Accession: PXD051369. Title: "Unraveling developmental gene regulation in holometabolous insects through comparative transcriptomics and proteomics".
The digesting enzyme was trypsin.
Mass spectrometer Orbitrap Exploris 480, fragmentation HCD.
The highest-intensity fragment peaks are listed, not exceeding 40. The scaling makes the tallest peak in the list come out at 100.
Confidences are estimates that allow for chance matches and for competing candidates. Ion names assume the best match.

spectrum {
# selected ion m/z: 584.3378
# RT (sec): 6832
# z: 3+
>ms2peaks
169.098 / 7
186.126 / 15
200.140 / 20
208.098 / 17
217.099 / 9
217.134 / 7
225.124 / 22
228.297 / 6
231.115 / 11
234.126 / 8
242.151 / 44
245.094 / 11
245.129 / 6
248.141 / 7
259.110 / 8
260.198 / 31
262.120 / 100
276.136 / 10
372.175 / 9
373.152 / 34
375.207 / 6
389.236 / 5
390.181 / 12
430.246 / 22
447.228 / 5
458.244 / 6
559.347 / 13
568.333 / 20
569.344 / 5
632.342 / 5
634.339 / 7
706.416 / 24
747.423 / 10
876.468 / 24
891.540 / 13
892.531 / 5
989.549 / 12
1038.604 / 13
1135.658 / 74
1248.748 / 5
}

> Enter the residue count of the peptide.
The peptide has 14 residues.

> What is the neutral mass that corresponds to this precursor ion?
Taking the proton mass 1.00728 off the m/z and then multiplying by 3 gives 1749.992 Da.

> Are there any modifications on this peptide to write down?
Yes. Mods: carbamidomethylation on K8.

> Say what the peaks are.
| m/z | ion |
|---|---|
| 260.198 | y2 |
| 559.347 | y5 |
| 706.416 | y6 |
| 891.540 | y7 |
| 1038.604 | y8 |
| 1135.658 | y9 |
| 568.333 | y9^2+ |
| 1248.748 | y10 |
| 242.151 | b2 |
| 225.124 | b2-NH3 |
| 375.207 | int FNI |
| 390.181 | int QFN |
| 430.246 | int PFK(cam) |
| 447.228 | int FGIE |
| 634.339 | int PFK(cam)FG |
| 747.423 | int PFK(cam)FGI |

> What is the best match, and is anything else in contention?
LQFNIPFK(cam)FGIEIK
P(correct): 90%
Lower-ranked matches: nothing close

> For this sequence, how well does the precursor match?
The calculated m/z comes out at 584.3345, for an error of +5.6 ppm.

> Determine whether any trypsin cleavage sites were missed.
Zero missed sites.

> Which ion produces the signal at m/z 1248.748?
m/z 1248.748 represents y10, namely the last 10 residues (IPFKFGIEIK), charge 1+.